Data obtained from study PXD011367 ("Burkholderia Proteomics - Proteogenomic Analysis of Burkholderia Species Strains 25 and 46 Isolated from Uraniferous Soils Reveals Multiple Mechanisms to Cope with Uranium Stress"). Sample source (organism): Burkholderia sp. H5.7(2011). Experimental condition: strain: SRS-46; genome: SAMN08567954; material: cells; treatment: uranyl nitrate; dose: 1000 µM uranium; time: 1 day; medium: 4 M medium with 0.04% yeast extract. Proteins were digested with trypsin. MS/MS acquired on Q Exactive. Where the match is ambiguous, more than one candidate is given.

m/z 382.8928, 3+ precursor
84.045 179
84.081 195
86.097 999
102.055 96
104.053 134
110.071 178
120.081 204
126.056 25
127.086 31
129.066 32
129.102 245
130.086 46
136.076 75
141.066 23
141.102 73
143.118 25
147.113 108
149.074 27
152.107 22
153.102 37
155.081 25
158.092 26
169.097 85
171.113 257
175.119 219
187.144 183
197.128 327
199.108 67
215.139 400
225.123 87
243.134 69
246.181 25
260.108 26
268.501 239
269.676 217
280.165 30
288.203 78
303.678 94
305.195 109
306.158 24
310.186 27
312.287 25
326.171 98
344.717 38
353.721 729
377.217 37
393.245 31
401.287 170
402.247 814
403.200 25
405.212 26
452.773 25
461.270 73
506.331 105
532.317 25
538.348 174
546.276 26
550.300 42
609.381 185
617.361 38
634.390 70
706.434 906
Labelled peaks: 175.119 y(1), 288.203 y(2), 401.287 y(3), 538.348 y(4), 269.676 y(4)^2, 609.381 y(5), 305.195 y(5)^2, 706.434 y(6), 353.721 y(6)^2, 402.247 y(7)^2, 268.501 y(7)^3, 452.773 y(8)^2, 243.134 b(2), 158.092 y(1)-17, 225.123 b(2)-18, 326.171 b(3)-18, 102.055 a(1), 215.139 a(2), 377.217 prec-17^3, 141.102 PA-28 internal, 169.097 PA internal, 171.113 TP-28 internal, 199.108 TP internal, 306.158 PAH internal, 84.045 imm(E-18), 86.097 imm(L/I), 110.071 imm(H)
Interpretation: ELTPPAHLIR - almost certain
Modifications: none
Monoisotopic mass: 1145.6557 Da
Precursor error: +0.8 ppm
Share of listed intensity explained: 72%
Backbone bonds with an ion: 8 of 9
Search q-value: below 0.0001